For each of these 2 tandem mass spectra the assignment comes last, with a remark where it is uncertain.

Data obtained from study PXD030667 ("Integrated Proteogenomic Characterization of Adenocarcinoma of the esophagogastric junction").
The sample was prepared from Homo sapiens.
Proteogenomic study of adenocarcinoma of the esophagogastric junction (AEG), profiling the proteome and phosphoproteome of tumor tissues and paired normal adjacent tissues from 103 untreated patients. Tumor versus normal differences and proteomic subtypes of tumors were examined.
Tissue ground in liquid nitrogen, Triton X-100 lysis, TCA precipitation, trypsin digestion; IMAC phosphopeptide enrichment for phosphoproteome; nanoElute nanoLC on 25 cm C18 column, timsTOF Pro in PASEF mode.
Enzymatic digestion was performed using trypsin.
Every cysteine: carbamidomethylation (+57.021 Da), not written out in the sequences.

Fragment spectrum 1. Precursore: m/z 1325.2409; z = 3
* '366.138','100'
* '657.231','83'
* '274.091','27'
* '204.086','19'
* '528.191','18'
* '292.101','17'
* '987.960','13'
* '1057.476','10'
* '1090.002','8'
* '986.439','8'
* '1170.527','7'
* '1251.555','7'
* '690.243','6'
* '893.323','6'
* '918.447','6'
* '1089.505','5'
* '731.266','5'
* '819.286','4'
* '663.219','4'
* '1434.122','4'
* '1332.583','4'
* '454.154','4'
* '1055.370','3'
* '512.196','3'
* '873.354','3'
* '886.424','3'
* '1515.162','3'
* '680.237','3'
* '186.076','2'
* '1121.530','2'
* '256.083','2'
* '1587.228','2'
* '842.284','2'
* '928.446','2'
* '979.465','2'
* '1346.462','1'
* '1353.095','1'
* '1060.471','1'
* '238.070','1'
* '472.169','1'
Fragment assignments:
663.219 b5
873.354 b7
986.439 b8
1057.476 b9
186.076 oxonium HexNAc-H2O
204.086 oxonium HexNAc
366.138 oxonium HexHexNAc
512.196 oxonium HexHexNAcFuc
528.191 oxonium Hex2HexNAc
886.424 Y0^2+
987.960 Y1^2+
1089.505 Y2^2+
1170.527 Y3^2+
1251.555 Y4^2+
1332.583 Y5^2+
1090.002 Y2^2+ 13C
Proposed peptides:
* VCQDCPLLAPLNDTR with an N-glycan of about 2200 Da, composition not settled, taking the precursor as the M+2 isotope peak, probability 90%
Precursor neutral mass: 3972.701 Da

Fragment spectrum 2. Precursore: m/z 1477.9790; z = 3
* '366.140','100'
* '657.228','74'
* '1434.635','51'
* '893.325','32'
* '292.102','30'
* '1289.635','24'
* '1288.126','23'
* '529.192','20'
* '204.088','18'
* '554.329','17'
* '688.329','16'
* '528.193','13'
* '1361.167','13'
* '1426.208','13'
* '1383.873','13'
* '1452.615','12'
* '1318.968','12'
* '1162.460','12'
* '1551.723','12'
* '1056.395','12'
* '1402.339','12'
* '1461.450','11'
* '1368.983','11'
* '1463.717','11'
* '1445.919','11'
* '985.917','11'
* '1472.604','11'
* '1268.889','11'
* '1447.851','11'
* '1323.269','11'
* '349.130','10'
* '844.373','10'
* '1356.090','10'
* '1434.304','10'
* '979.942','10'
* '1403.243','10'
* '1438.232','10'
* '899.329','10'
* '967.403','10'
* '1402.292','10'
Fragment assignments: none made
Proposed peptides: none found
Precursor neutral mass: 4430.915 Da